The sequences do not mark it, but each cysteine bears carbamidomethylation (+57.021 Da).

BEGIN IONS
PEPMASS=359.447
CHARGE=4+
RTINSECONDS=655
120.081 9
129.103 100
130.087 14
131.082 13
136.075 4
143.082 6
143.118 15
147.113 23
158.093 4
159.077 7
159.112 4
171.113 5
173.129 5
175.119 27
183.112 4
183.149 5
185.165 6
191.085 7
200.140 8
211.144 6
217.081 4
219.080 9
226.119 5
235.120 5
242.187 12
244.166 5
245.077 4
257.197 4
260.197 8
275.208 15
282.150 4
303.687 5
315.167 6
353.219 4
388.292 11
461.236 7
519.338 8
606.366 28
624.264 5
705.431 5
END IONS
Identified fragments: 129.103 (y1-H2O), 130.087 (y1-NH3), 147.113 (y1), 183.112 (b2-NH3), 200.140 (b2), 257.197 (y2-H2O), 275.208 (y2), 303.687 (y5 2+), 315.167 (b3), 353.219 (y6 2+), 388.292 (y3), 519.338 (y4), 606.366 (y5), 705.431 (y6)
Interpretation: AKDEQSAVSMLKK (confidence 99%)
Share of listed intensity explained: 55%
Protein match: Spectrin beta chain, non-erythrocytic 1 (SPTBN1, Q01082)
Location: 1621-1633
Protein's organism: Homo sapiens

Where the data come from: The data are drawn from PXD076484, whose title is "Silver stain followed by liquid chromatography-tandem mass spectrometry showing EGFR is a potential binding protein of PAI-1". The sample is from Homo sapiens. Conditions of this sample: strain: Panc-1; material: pancreatic ductal adenocarcinoma cells; treatment: pull-down with bait Flag-PAI-1; extract: anti-Flag immunoprecipitate. Proteins were proteolysed with trypsin. The measurements used Q Exactive Plus as the mass spectrometer and HCD for fragmentation.